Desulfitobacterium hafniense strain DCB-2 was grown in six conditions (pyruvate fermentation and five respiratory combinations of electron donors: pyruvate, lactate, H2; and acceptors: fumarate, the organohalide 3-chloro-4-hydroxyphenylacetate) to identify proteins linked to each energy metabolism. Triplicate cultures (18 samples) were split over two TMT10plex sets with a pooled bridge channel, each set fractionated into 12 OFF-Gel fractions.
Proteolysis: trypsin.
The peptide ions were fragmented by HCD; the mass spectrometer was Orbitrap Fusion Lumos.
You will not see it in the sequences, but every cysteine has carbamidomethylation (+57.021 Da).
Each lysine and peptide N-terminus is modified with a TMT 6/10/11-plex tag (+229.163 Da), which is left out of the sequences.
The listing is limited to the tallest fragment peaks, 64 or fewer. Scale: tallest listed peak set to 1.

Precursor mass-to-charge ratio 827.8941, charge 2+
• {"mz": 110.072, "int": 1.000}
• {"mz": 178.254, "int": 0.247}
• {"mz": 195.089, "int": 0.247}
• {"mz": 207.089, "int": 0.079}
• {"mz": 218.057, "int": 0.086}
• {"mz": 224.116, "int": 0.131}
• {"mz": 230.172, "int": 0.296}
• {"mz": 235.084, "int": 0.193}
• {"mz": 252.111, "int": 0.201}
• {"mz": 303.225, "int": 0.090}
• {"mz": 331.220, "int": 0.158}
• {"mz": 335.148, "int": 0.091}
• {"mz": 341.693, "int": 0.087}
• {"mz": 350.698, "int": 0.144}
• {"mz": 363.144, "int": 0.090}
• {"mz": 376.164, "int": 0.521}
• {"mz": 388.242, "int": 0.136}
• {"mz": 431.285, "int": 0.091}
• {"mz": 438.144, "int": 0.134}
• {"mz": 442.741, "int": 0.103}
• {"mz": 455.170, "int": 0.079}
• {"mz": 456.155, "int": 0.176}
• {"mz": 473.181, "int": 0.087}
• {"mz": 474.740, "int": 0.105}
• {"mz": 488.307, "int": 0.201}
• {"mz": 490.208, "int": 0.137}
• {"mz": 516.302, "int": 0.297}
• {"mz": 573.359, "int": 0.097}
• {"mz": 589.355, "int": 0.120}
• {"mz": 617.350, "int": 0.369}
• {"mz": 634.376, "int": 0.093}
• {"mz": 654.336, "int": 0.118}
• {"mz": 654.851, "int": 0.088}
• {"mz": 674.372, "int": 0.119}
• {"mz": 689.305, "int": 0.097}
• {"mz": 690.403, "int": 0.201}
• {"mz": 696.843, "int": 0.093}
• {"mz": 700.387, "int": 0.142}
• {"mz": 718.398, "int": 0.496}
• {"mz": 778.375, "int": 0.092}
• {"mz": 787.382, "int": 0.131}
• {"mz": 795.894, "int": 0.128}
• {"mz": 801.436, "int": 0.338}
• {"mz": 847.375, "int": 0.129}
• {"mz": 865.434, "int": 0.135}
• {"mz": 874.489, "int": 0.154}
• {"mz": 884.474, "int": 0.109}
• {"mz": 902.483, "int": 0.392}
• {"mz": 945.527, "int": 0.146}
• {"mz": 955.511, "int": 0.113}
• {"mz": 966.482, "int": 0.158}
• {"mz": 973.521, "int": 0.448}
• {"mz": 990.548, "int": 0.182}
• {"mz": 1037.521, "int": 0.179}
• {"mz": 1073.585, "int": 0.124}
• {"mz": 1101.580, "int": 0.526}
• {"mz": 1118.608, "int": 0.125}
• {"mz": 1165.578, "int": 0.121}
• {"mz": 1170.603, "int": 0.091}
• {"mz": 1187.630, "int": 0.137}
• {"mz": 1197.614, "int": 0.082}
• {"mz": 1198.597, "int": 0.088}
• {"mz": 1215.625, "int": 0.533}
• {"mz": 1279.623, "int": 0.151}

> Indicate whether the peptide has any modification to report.
Yes - oxidation on M6.

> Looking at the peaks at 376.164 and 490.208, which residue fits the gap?
The two peaks differ by 114.044; this matches asparagine (N), residue mass 114.043.

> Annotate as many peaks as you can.
* 376.164 = y3 +HGY
* 490.208 = y4 +N
* 689.305 = y6 +AQ
* 331.220 = b1 +T
* 388.242 = b2 +G
* 516.302 = b3 +Q
* 617.350 = b4 +T
* 718.398 = b5 +T
* 865.434 = b6 +M[Oxidation]
* 966.482 = b7 +T
* 1037.521 = b8 +A
* 1165.578 = b9 +Q
* 1279.623 = b10 +N
* 473.181 = y4-NH3
* 700.387 = b5-H2O
* 801.436 = b6-CH4SO
* 902.483 = b7-CH4SO
* 973.521 = b8-CH4SO
* 1101.580 = b9-CH4SO
* 1215.625 = b10-CH4SO
* 303.225 = a1
* 488.307 = a3
* 589.355 = a4
* 690.403 = a5
* 795.894 = precursor-CH4SO^2
* 110.072 = imm. H
* 230.172 = intact tag

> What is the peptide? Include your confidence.
TGQTTM[Oxidation]TAQNHGY (confident)

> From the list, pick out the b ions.
b1, b2, b3, b4, b5, b6, b7, b8, b9 and b10.